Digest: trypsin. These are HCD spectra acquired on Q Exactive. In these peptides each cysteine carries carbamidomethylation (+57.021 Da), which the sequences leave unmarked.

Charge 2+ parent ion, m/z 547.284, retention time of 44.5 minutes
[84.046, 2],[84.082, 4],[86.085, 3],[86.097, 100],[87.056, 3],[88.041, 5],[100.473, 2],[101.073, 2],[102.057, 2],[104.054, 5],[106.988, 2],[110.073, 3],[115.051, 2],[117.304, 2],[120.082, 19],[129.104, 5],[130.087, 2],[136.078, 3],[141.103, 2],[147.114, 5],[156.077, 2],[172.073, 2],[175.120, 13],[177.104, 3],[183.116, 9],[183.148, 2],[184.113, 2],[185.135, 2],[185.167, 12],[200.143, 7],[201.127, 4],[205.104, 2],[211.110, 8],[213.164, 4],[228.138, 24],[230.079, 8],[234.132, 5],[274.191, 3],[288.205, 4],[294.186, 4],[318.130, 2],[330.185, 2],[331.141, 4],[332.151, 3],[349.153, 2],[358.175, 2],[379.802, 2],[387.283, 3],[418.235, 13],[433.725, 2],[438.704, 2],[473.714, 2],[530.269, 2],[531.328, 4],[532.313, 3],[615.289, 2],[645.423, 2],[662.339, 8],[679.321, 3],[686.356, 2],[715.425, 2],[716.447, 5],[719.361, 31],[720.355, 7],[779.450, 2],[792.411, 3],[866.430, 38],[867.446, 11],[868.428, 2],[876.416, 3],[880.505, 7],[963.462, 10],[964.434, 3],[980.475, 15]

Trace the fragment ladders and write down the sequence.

The precursor m/z of 547.284 at charge 2+ translates to a neutral mass of 1092.553 Da.

The y series goes from the C-terminus, and its starting value is water plus a proton (19.018):
y1 175.120: +156.102 = R
y2 274.191: +99.071 = V
y 662.339: +388.148 = an unresolved gap
y 719.361: +57.022 = G
y 866.430: +147.069 = F
y 980.475: +114.045 = N
MH+ - last y ion: 113.09 = L/I

The steps fix LNFG[gap 388.148]VR, where a mass stands for residues that they leave open. L stands for leucine or isoleucine, which have the same mass.

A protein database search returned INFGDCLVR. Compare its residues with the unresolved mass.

388.148 Da is DC(+57.02)L, whose residues add up to 388.142.
The peptide's calculated mass is 1092.539 Da.

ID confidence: very strong, 99%
Fragment annotation:
86.097  imm L/I
87.056  imm N
88.041  imm D
120.082  imm F
175.120  y1
185.167  int LV-CO
200.143  a2
211.110  b2-NH3
213.164  int LV
228.138  b2
274.191  y2
662.339  y5
719.361  y6
866.430  y7
980.475  y8